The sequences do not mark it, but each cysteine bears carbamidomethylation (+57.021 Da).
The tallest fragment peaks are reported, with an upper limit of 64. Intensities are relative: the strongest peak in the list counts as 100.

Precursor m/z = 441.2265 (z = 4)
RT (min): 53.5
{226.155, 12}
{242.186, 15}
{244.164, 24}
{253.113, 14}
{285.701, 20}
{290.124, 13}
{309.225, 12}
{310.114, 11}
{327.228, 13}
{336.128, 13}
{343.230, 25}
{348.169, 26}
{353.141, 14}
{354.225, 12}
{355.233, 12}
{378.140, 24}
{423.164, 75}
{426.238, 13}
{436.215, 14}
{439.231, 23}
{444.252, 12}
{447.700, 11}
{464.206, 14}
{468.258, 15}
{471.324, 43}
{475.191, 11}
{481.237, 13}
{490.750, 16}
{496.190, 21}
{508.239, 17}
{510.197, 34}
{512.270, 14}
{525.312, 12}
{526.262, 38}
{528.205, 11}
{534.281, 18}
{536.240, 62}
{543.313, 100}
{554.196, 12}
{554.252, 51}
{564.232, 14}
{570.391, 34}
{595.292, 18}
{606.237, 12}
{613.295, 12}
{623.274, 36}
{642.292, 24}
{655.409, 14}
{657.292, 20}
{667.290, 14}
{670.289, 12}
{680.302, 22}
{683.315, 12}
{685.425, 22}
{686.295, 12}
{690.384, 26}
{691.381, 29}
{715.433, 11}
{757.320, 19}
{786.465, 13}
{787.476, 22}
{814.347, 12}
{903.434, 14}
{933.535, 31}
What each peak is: y2 244.16, y3 343.23, y4 471.32, y5 570.39, y5²⁺ 285.70, y6 685.43, y7 786.47, y8 933.54, y2-H2O 226.16, b7-H2O 680.30
Peptide call: GSDTHSLMFTDVKVPK
Estimated probability: 0.90
Runners-up: none close
Chemical formula: C77H124N20O25S
Calculated mass: 1760.8767 Da
Precursor mass error: +0.1 ppm
Explained intensity: 18%
Backbone bonds with an ion: 7 of 15
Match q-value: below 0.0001
Protein: Cyclohex-1-ene-1-carbonyl-CoA dehydrogenase (SAMN05444388_103441, A0A1M5LF86)
Location: 206-221
Species: Flavobacterium johnsoniae
Precursor neutral mass: 1760.877 Da
Stretches of unproven order: G1-M8, P15-K16

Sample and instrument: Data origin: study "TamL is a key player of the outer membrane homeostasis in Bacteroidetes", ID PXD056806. The analysed material came from Flavobacterium johnsoniae. Recorded for this sample: medium: CYE medium. Protease used: trypsin. MS instrument: timsTOF Pro.